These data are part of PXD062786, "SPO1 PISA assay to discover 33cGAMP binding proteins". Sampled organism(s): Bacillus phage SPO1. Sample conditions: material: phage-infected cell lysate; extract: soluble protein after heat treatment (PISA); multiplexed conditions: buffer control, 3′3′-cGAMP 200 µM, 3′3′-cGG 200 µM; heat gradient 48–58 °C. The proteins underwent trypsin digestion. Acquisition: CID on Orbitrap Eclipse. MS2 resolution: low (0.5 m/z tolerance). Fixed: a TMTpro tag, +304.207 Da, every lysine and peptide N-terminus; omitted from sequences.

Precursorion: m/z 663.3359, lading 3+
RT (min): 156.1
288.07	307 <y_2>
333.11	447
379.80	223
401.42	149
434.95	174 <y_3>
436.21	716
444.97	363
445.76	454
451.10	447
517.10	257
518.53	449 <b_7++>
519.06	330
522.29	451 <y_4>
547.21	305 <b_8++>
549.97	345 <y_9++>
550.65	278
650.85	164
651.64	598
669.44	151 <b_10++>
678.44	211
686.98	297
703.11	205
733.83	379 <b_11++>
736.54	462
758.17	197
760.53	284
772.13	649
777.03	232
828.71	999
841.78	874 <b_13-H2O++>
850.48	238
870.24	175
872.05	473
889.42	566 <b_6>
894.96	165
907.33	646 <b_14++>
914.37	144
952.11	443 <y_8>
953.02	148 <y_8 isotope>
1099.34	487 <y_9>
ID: ALAESIFGDEESM[+15.9949]IR
P(correct): 0.99
Other possibilities: none in contention
Mods: oxidation on M13
Calculated mass: 1986.9893 Da
Precursor error: -1.7 ppm
Cleavages seen: 8 of 14
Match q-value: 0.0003
Observed mass: 1986.986 Da